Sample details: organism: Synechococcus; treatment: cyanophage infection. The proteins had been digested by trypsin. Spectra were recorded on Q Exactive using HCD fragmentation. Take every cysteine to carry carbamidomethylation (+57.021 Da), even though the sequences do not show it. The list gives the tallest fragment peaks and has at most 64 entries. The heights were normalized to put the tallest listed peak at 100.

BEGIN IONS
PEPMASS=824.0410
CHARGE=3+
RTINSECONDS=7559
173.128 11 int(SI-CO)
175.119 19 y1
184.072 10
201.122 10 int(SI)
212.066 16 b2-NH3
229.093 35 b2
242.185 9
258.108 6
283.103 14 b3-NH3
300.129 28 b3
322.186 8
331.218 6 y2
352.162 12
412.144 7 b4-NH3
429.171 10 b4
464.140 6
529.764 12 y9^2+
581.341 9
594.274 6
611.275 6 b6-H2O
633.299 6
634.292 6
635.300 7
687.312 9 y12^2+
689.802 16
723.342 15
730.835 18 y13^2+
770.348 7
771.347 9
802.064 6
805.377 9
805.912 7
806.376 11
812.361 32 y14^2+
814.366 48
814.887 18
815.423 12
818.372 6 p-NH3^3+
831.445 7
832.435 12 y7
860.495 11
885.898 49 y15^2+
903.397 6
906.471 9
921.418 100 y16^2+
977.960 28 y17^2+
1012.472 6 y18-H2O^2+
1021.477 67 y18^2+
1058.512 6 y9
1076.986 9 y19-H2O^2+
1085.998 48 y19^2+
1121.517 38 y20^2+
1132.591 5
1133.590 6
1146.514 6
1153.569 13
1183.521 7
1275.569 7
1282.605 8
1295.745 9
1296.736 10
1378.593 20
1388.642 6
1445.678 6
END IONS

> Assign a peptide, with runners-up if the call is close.
NNAESIAFYSGEEPEAAETERR
Chance of being right: 99%
Competing matches: none close

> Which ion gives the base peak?
The peak at m/z 921.418 is assigned to y16^2+, which represents the last 16 residues (AFYSGEEPEAAETERR), charge 2+.